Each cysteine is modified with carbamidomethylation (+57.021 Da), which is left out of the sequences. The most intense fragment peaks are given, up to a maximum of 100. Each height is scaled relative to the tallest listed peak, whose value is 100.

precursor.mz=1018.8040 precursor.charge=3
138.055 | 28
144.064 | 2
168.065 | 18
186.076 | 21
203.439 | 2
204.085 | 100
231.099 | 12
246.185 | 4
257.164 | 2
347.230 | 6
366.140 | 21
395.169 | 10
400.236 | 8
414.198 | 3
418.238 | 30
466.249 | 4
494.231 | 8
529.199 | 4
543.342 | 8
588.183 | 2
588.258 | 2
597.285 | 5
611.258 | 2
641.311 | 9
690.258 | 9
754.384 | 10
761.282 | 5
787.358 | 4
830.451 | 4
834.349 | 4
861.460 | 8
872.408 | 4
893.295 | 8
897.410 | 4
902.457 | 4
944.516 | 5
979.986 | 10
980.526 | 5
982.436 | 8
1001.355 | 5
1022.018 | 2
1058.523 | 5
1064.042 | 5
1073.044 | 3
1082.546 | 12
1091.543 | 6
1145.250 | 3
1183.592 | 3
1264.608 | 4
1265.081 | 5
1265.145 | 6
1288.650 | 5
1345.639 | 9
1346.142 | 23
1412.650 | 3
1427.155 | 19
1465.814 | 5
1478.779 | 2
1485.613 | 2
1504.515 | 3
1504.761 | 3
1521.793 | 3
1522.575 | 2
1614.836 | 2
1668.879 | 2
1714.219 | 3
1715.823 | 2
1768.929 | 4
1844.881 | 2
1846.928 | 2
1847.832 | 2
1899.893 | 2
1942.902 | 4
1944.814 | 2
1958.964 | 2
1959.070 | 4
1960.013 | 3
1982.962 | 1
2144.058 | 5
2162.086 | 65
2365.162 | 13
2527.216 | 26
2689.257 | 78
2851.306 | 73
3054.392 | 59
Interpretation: DAAHVFLFNN[Glycan:HexNAc3Hex3]GTEPVTVK
Confidence: probable, 90%
Monoisotopic mass: 3053.3864 Da
Mass error: +1.2 ppm
Intensity explained: 66%
Backbone bonds with an ion: 9 of 17
Observed mass: 3053.390 Da
Stretches of unproven order: D1-H4, F8-N9, G11-E13, P14-V15, V17-K18
Annotated peaks: 246.19 = y2+ | 347.23 = y3+ | 543.34 = y5+ | 830.45 = y8+ | 944.52 = y9+ | 395.17 = b4+ | 494.23 = b5+ | 641.31 = b6+ | 754.38 = b7+ | 138.06 = HexNAc fragment oxonium | 144.06 = HexNAc fragment oxonium | 168.07 = HexNAc-2H2O oxonium | 186.08 = HexNAc-H2O oxonium | 204.09 = HexNAc oxonium | 366.14 = HexHexNAc oxonium | 979.99 = Y0++ | 1958.96 = Y0+ | 2162.09 = Y1+ | 2365.16 = Y2+ | 2527.22 = Y3+ | 2689.26 = Y4+ | 2851.31 = Y5+ | 3054.39 = prec+ | 231.10 = internal TE

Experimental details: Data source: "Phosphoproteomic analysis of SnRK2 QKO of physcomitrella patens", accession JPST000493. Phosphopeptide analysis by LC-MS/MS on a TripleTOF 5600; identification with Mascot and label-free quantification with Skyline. The sample: organism: Physcomitrella patens. Protease: trypsin. Instrument: TripleTOF 5600.